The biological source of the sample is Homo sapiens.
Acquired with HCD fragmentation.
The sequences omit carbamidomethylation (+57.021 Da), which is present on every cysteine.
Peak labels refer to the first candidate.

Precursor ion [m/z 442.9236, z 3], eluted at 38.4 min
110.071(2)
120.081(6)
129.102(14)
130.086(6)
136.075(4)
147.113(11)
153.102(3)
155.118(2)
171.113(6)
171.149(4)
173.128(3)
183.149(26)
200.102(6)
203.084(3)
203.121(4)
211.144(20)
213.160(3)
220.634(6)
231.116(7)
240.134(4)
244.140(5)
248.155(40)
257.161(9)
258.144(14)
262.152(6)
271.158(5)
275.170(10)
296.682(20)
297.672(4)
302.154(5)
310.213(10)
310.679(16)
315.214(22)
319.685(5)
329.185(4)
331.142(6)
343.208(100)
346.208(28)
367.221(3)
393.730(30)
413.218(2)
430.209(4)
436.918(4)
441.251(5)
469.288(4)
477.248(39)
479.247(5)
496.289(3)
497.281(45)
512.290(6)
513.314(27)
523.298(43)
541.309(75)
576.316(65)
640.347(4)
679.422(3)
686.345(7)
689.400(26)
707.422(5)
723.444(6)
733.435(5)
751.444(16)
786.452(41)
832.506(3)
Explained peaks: 147.113 -> y1+ +K; 275.170 -> y2+ +Q; 346.208 -> y3+ +A; 477.248 -> y4+ +M; 576.316 -> y5+ +V; 689.400 -> y6+ +L; 786.452 -> y7+ +P; 393.730 -> y7++; 244.140 -> b2+ +RS; 343.208 -> b3+ +V; 220.634 -> b4++ +P; 541.309 -> b5+ +T; 271.158 -> b5++; 319.685 -> b6++ +P; 751.444 -> b7+ +L; 129.102 -> y1-H2O+; 130.086 -> y1-NH3+; 257.161 -> y2-H2O+; 258.144 -> y2-NH3+; 329.185 -> y3-NH3+; 523.298 -> b5-H2O+; 262.152 -> b5-H2O++; 310.679 -> b6-H2O++; 733.435 -> b7-H2O+; 367.221 -> b7-H2O++; 832.506 -> b8-H2O+; 315.214 -> a3+; 513.314 -> a5+; 436.918 -> precursor-H2O+++; 183.149 -> internal PL-CO; 200.102 -> internal AQ; 203.084 -> internal MA; 203.121 -> internal VM-CO; 211.144 -> internal PL; 213.160 -> internal LV; 231.116 -> internal VM; 302.154 -> internal VMA; 310.213 -> internal PLV; 331.142 -> internal MAQ; 430.209 -> internal VMAQ; 441.251 -> internal PLVM; 512.290 -> internal PLVMA; 640.347 -> internal PLVMAQ
Candidate peptides:
1) RSVPTPLVMAQK (near certain, 99%)
Monoisotopic mass: 1325.7489 Da; Precursor mass error: +0.0 ppm; Bond coverage: 10 of 11; Protein: Proline and serine-rich protein 2 (PROSER2, Q86WR7); Position in protein: 189-200; Measured neutral mass: 1325.749 Da; Order taken from the database: R1-S2